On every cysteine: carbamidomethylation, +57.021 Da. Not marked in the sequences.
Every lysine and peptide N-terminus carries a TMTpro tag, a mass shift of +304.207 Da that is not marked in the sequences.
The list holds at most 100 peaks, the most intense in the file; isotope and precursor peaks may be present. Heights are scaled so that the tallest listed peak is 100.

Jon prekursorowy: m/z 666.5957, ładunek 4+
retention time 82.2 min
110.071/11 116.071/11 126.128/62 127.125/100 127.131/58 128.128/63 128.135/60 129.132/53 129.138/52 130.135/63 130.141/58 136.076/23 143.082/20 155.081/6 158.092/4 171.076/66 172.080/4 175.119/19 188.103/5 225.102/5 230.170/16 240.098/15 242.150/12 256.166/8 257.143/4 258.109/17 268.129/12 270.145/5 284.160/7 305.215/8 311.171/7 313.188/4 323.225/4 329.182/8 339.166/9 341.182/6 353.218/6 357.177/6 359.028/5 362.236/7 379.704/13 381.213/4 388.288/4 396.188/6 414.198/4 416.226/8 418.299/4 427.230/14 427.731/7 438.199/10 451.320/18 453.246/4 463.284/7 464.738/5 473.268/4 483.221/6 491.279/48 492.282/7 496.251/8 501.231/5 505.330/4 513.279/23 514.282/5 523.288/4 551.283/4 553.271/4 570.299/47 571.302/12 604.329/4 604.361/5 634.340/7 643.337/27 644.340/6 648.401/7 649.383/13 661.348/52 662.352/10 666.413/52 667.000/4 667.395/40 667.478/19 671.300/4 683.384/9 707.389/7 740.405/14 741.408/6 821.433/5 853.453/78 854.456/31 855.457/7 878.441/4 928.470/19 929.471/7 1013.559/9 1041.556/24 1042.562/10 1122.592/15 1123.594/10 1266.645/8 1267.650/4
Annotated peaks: 175.119 [y1], 416.226 [y4], 513.279 [y5], 257.143 [y5++], 570.299 [y6], 683.384 [y7], 740.405 [y8], 853.453 [y9], 427.230 [y9++], 1122.592 [y12], 1266.645 [y14], 362.236 [b1], 491.279 [b2], 604.329 [b3], 661.348 [b4], 928.470 [b7], 1041.556 [b8], 158.092 [y1-NH3], 496.251 [y5-NH3], 553.271 [y6-NH3], 473.268 [b2-H2O], 643.337 [b4-H2O], 463.284 [a2], 1013.559 [a8], 143.082 [internal P[+15.9949]G-CO], 155.081 [internal GP], 171.076 [internal P[+15.9949]G], 240.098 [internal P[+15.9949]GS-H2O], 258.109 [internal P[+15.9949]GS], 268.129 [internal P[+15.9949]GP], 270.145 [internal P[+15.9949]GV], 284.160 [internal P[+15.9949]GL], 339.166 [internal PP[+15.9949]GA], 341.182 [internal GLP[+15.9949]G], 357.177 [internal P[+15.9949]GSV], 381.213 [internal PP[+15.9949]GL], 414.198 [internal P[+15.9949]GSVG], 438.199 [internal P[+15.9949]GPP[+15.9949]G], 501.231 [internal P[+15.9949]GSVGS], 551.283 [internal P[+15.9949]GPP[+15.9949]GL], 305.215 [whole tag], 126.128 [reporter ion], 127.125 [reporter ion], 127.131 [reporter ion], 128.128 [reporter ion], 128.135 [reporter ion], 129.132 [reporter ion], 129.138 [reporter ion], 130.135 [reporter ion], 130.141 [reporter ion], 172.080 [internal P[+15.9949]G M+1], 427.731 [y9++ M+1], 492.282 [b2 M+1], 514.282 [y5 M+1], 571.302 [y6 M+1], 644.340 [b4-H2O M+1], 662.352 [b4 M+1], 741.408 [y8 M+1], 854.456 [y9 M+1], 855.457 [y9 M+2], 929.471 [b7 M+1], 1042.562 [b8 M+1], 1123.594 [y12 M+1], 1267.650 [y14 M+1]
Peptide candidates:
* GEP[+15.9949]GPP[+15.9949]GLP[+15.9949]GSVGSP[+15.9949]GVP[+15.9949]GIGPP[+15.9949]GAR (confidence 0.75)

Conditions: This one is from Homo sapiens. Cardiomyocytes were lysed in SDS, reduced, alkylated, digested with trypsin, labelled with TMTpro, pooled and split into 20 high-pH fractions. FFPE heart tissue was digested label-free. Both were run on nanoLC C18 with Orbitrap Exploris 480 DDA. The protease here was trypsin. Spectra were acquired by HCD fragmentation; the instrument was Orbitrap Exploris 480.